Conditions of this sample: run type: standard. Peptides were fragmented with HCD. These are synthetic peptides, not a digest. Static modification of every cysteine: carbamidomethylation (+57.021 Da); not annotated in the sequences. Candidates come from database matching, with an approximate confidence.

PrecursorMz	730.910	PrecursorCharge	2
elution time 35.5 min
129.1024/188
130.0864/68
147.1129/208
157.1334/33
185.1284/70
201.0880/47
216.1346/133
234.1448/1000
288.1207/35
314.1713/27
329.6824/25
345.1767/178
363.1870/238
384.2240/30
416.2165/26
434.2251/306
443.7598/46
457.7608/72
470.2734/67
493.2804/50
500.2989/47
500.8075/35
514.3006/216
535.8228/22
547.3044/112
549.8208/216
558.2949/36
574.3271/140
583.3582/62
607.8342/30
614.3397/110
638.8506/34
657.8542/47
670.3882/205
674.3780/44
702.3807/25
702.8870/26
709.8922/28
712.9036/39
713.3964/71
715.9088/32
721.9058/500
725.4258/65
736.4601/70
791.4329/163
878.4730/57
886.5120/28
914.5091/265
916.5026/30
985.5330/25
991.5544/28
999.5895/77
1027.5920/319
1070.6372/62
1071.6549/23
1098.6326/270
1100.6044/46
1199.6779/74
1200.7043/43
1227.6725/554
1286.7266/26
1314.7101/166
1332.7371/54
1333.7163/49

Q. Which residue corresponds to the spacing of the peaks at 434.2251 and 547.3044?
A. Difference 113.0793, in line with leucine or isoleucine (L/I) (residue mass 113.0841).

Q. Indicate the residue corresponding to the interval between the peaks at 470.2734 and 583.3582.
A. Spacing 113.0848 -> leucine or isoleucine (L/I), residue mass 113.0841.

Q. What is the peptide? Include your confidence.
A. LAERLSPFLAESK - 99%

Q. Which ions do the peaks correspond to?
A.
m/z 147.1129: y1
m/z 234.1448: y2
m/z 363.1870: y3
m/z 434.2251: y4
m/z 547.3044: y5
m/z 791.4329: y7
m/z 878.4730: y8
m/z 991.5544: y9
m/z 574.3271: y10 2+
m/z 638.8506: y11 2+
m/z 185.1284: b2
m/z 314.1713: b3
m/z 470.2734: b4
m/z 583.3582: b5
m/z 670.3882: b6
m/z 384.2240: b7 2+
m/z 914.5091: b8
m/z 457.7608: b8 2+
m/z 1027.5920: b9
m/z 514.3006: b9 2+
m/z 1098.6326: b10
m/z 549.8208: b10 2+
m/z 1227.6725: b11
m/z 614.3397: b11 2+
m/z 1314.7101: b12
m/z 657.8542: b12 2+
m/z 129.1024: y1-H2O
m/z 130.0864: y1-NH3
m/z 216.1346: y2-H2O
m/z 345.1767: y3-H2O
m/z 416.2165: y4-H2O
m/z 157.1334: a2
m/z 886.5120: a8
m/z 1070.6372: a10
m/z 1199.6779: a11
m/z 721.9058: p-H2O 2+
m/z 201.0880: internal AE
m/z 288.1207: internal AES
m/z 558.2949: internal PFLAE

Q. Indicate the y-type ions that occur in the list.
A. y1, y2, y3, y4, y5, y7, y8, y9, y10 and y11.

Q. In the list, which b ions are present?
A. b2, b3, b4, b5, b6, b7, b8, b9, b10, b11 and b12.

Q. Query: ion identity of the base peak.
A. Ion: y2. m/z: 234.1448. Corresponds to the last 2 residues (SK), charge 1+.

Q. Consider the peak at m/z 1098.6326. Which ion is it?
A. m/z 1098.6326 represents b10, namely the first 10 residues (LAERLSPFLA), charge 1+.